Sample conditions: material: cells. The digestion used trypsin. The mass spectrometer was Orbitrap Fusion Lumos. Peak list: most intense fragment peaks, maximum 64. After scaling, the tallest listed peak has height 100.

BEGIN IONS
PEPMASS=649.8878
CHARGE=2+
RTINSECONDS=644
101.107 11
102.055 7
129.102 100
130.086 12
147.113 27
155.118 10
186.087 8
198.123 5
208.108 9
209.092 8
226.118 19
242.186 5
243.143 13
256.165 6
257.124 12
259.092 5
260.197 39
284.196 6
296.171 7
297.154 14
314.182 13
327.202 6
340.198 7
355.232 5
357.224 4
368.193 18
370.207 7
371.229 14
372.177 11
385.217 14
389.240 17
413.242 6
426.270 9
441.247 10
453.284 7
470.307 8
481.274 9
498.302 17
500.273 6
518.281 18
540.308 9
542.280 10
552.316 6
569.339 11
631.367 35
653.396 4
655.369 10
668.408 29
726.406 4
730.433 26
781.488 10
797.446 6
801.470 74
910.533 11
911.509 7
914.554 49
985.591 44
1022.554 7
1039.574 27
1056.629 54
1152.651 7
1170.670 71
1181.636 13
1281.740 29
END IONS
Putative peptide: KNAAIAVLEELK, probability 0.99
Modified residues: none
Formula: C58H103N15O18
Monoisotopic mass: 1297.7606 Da
Error: +0.4 ppm
Bond coverage: 11 of 11
Observed mass: 1297.761 Da
Residues the ladder does not order: none
Identified fragments: 147.113 y1, 260.197 y2, 389.240 y3, 518.281 y4, 631.367 y5, 730.433 y6, 801.470 y7, 914.554 y8, 985.591 y9, 1056.629 y10, 1170.670 y11, 243.143 b2, 314.182 b3, 385.217 b4, 498.302 b5, 569.339 b6, 668.408 b7, 781.488 b8, 910.533 b9, 1039.574 b10, 1152.651 b11, 129.102 y1-H2O, 130.086 y1-NH3, 242.186 y2-H2O, 371.229 y3-H2O, 500.273 y4-H2O, 226.118 b2-NH3, 296.171 b3-H2O, 297.154 b3-NH3, 368.193 b4-NH3, 481.274 b5-NH3, 552.316 b6-NH3, 1022.554 b10-NH3, 101.107 a1, 357.224 a4, 470.307 a5, 186.087 internal NA, 256.165 internal AAI, 257.124 internal NAA, 259.092 internal EE, 284.196 internal IAV, 327.202 internal AAIA, 355.232 internal AIAV, 370.207 internal NAAI, 372.177 internal LEE, 413.242 internal AVLE, 102.055 E immonium